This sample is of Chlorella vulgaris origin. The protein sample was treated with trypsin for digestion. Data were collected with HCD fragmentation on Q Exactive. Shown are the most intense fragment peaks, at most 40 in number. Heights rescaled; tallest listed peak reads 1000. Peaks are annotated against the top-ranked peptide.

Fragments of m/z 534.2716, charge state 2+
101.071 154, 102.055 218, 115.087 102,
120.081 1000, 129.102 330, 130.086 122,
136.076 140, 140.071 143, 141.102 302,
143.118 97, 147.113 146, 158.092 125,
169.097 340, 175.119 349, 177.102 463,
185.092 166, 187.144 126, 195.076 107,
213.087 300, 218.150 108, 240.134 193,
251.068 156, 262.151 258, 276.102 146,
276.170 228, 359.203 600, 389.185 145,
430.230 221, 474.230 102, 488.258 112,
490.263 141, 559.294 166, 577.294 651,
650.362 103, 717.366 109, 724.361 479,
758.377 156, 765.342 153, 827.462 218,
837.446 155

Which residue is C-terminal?
Arginine [R].

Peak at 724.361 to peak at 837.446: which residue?
The residue mass of leucine or isoleucine (L/I) is 113.084, which matches the gap of 113.085.

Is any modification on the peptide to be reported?
No, none to report.

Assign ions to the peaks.
102.055 (a1+), 120.081 (Imm-F), 158.092 (y1-NH3+), 175.119 (y1+), 213.087 (b2-H2O+), 262.151 (y2+), 490.263 (y4+), 577.294 (y5+), 724.361 (y6+), 837.446 (y7+)

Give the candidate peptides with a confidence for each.
  ETLFSVESR: very strong, 99%

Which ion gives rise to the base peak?
The identity of the m/z 120.081 peak is Imm-F: the immonium ion of phenylalanine.

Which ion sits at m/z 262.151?
The ion y2+ accounts for m/z 262.151: the last 2 residues (SR), charge 1+.